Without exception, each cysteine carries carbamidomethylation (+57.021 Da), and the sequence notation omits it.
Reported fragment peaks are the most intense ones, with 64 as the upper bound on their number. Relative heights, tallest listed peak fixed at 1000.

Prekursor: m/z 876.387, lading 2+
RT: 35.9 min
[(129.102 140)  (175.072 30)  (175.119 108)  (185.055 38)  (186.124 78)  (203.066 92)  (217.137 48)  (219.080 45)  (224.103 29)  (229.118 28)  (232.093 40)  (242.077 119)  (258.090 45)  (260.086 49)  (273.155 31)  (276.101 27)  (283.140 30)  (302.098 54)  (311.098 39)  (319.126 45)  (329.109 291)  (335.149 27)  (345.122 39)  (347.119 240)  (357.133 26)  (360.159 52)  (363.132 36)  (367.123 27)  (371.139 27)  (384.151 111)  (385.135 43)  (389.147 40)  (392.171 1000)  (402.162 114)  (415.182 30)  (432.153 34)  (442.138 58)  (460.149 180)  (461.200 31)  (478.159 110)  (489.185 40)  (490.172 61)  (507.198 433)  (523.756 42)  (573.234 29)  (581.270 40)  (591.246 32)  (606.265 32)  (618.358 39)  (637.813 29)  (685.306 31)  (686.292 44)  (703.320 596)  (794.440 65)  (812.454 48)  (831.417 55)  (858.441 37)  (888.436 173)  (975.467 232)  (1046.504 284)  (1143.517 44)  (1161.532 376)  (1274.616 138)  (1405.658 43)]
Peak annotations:
m/z 175.119: y1
m/z 335.149: y2
m/z 392.171: y3
m/z 507.198: y4
m/z 606.265: y5
m/z 703.320: y6
m/z 831.417: y7
m/z 888.436: y8
m/z 975.467: y9
m/z 1046.504: y10
m/z 523.756: y10++
m/z 1161.532: y11
m/z 581.270: y11++
m/z 1274.616: y12
m/z 637.813: y12++
m/z 1405.658: y13
m/z 203.066: b2
m/z 260.086: b3
m/z 347.119: b4
m/z 478.159: b5
m/z 591.246: b6
m/z 489.185: y4-H2O
m/z 490.172: y4-NH3
m/z 686.292: y6-NH3
m/z 1143.517: y11-H2O
m/z 185.055: b2-H2O
m/z 242.077: b3-H2O
m/z 329.109: b4-H2O
m/z 460.149: b5-H2O
m/z 573.234: b6-H2O
m/z 175.072: a2
m/z 232.093: a3
m/z 319.126: a4
m/z 186.124: int. GK
m/z 219.080: int. SM
m/z 229.118: int. ID
m/z 258.090: int. GSM-H2O
m/z 273.155: int. SGK
m/z 276.101: int. GSM
m/z 360.159: int. MID
m/z 363.132: int. SGSM
m/z 432.153: int. VN(deam)GC
Likeliest peptide: DSGSMIDASGKPVN(deam)GCR
Confidence: 0.99
Formula: C68H114N22O28S2
Matched intensity: 83%
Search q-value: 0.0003
From protein: Uncharacterized protein (TDE_2779, Q73IZ8)
Measured neutral mass: 1750.759 Da
Order not shown by the fragments: D1-S2

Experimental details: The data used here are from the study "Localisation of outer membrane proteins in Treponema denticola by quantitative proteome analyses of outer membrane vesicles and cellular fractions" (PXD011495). Taxonomy: Treponema denticola ATCC 35405. The sample: strain: ATCC 35405. The protein sample was treated with trypsin for digestion. The experiment used Q Exactive as its mass spectrometer.